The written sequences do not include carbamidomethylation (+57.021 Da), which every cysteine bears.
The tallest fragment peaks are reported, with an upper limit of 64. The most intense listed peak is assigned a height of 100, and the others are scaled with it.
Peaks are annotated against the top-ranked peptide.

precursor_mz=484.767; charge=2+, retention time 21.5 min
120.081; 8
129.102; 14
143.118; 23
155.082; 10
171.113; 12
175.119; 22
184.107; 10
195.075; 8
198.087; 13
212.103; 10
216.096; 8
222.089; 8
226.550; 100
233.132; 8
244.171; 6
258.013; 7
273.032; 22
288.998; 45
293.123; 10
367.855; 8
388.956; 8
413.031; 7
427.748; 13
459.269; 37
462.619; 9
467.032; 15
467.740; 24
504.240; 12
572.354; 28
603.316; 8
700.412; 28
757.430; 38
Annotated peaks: 175.119 [y1] | 459.269 [y4] | 572.354 [y5] | 700.412 [y7] | 757.430 [y8] | 427.748 [y9++] | 212.103 [b2] | 195.075 [b2-NH3] | 184.107 [a2]
Matches:
- NPGGALGQVR [very high]
PTMs: none; Calculated monoisotopic mass: 967.5199 Da; Matched intensity: 33%; Bonds covered: 6 of 9; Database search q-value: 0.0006; Source protein: Cytochrome P450 oxidoreductase OrdA-like protein (FOMPIDRAFT_152196, S8E679); Residues: 70-79; Order taken from the database: G4-A5, G7-V9

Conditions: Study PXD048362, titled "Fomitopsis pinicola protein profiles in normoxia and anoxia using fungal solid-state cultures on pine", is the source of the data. Taxonomy: Fomitopsis pinicola. Cleaved with trypsin. The measurements were made on Orbitrap Exploris 480.